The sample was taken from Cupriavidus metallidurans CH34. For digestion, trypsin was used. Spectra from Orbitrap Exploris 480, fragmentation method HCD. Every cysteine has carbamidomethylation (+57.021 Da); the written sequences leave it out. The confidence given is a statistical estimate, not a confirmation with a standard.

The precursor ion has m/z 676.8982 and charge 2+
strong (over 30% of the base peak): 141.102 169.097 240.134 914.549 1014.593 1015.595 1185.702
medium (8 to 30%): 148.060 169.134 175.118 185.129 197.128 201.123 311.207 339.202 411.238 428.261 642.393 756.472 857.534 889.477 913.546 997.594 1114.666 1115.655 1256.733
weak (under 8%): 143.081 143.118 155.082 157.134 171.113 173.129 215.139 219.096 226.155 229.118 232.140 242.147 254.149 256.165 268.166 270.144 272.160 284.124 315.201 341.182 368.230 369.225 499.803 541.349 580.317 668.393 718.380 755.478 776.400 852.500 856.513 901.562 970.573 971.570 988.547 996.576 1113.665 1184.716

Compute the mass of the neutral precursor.
It is 1351.782 Da, since (m/z − 1.00728) × 2 gives that value.

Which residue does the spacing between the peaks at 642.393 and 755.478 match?
The residue matching the gap of 113.085 is leucine or isoleucine (L/I), residue mass 113.084.

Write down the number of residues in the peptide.
The peptide has 14 residues.

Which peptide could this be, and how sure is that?
PAAVTGTLTIPVGR
Reliability: 99%
Alternatives: none close

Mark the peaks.
a2 = 141.10; internal AA = 143.08; internal AV-CO = 143.12; b2 = 169.10; internal PV-CO = 169.13; internal AV = 171.11; internal VT-CO = 173.13; y1 = 175.12; internal PV = 197.13; internal VT = 201.12; internal TL = 215.14; y2 = 232.14; b3 = 240.13; internal PVG = 254.15; internal AVT = 272.16; a4 = 311.21; b4 = 339.20; y4-NH3 = 411.24; y4 = 428.26; y5 = 541.35; y6 = 642.39; y7 = 755.48; y9 = 913.55; y10-H2O = 996.58; y10 = 1014.59; y11 = 1113.67